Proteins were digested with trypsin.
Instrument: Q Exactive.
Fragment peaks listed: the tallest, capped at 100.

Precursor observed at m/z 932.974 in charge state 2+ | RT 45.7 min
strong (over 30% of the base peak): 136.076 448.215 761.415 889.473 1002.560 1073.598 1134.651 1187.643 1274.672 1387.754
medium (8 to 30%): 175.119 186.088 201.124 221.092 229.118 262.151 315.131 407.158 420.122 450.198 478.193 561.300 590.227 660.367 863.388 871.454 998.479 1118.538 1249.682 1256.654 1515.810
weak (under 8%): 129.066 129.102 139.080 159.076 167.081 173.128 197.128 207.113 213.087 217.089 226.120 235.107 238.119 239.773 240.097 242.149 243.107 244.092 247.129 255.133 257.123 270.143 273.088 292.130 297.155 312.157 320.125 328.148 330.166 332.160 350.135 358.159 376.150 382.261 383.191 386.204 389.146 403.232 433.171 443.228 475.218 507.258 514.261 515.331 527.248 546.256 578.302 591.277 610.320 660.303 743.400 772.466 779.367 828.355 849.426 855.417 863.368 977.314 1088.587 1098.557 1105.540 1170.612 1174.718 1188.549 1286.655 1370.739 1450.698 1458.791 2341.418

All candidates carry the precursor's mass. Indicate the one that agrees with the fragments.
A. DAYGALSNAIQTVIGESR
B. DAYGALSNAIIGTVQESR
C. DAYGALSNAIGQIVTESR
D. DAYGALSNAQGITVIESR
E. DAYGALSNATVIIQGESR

(A)

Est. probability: 0.99
Fragment annotation:
| m/z | ion |
|---|---|
| 129.066 | int GA |
| 136.076 | immonium Y |
| 159.076 | a(2)+ |
| 173.128 | int LS-CO |
| 175.119 | y(1)+ |
| 186.088 | int NA |
| 201.124 | int LS |
| 207.113 | int AY-CO |
| 221.092 | int YG |
| 235.107 | int AY |
| 242.149 | int IQ |
| 262.151 | y(2)+ |
| 292.130 | int AYG |
| 350.135 | b(3)+ |
| 386.204 | int ALSN |
| 389.146 | b(4)-H2O+ |
| 407.158 | b(4)+ |
| 448.215 | y(4)+ |
| 450.198 | a(5)+ |
| 478.193 | b(5)+ |
| 561.300 | y(5)+ |
| 591.277 | b(6)+ |
| 660.303 | b(7)-H2O+ |
| 660.367 | y(6)+ |
| 743.400 | y(7)-H2O+ |
| 761.415 | y(7)+ |
| 863.388 | b(9)+ |
| 871.454 | y(8)-H2O+ |
| 889.473 | y(8)+ |
| 1002.560 | y(9)+ |
| 1073.598 | y(10)+ |
| 1170.612 | y(11)-NH3+ |
| 1187.643 | y(11)+ |
| 1188.549 | b(12)-NH3+ |
| 1256.654 | y(12)-H2O+ |
| 1274.672 | y(12)+ |
| 1370.739 | y(13)-NH3+ |
| 1387.754 | y(13)+ |
| 1458.791 | y(14)+ |
| 1515.810 | y(15)+ |